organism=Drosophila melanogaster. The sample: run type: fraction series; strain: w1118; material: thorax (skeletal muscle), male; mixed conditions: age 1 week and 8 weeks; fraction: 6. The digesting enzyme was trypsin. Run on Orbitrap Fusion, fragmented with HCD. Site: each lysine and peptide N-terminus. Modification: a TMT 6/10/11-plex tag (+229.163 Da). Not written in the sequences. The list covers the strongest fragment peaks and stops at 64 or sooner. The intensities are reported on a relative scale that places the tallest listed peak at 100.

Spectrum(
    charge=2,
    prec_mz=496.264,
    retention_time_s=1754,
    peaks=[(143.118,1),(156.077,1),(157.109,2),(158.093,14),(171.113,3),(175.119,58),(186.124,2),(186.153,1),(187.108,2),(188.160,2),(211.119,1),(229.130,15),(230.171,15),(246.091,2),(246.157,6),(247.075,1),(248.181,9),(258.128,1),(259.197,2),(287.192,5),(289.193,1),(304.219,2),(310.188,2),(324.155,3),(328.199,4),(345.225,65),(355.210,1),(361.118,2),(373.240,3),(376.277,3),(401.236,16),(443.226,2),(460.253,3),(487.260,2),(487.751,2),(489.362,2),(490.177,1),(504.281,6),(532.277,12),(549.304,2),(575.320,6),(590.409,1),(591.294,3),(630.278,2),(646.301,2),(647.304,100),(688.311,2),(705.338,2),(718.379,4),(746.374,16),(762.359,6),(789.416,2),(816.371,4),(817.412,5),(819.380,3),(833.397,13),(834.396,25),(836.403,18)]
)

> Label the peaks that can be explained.
143.118 -> int VA-CO, 157.109 -> y1-H2O, 158.093 -> y1-NH3, 171.113 -> int VA, 175.119 -> y1, 229.130 -> y2-NH3, 230.171 -> tag ion, 246.091 -> int NM, 246.157 -> y2, 247.075 -> int MD, 259.197 -> a1, 287.192 -> b1, 328.199 -> y3-NH3, 345.225 -> y3, 361.118 -> int NMD, 373.240 -> a2, 401.236 -> b2, 443.226 -> y4-NH3, 460.253 -> y4, 487.260 -> precursor-H2O^2+, 487.751 -> precursor-NH3^2+, 504.281 -> a3, 532.277 -> b3, 591.294 -> y5, 630.278 -> b4-NH3, 647.304 -> b4, 688.311 -> y6-NH3, 705.338 -> y6, 718.379 -> a5, 746.374 -> b5, 789.416 -> a6, 817.412 -> b6

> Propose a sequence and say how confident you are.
{"GNMDVAR": 0.99}

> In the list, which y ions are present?
y1, y2, y3, y4, y5 and y6.

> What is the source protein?
Charged multivesicular body protein 1, isoform A (Chmp1, Q95SH2), residues 45 to 51.

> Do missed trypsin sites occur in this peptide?
Zero.

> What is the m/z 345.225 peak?
m/z 345.225 is labelled y3, which refers to the last 3 residues (VAR), charge 1+.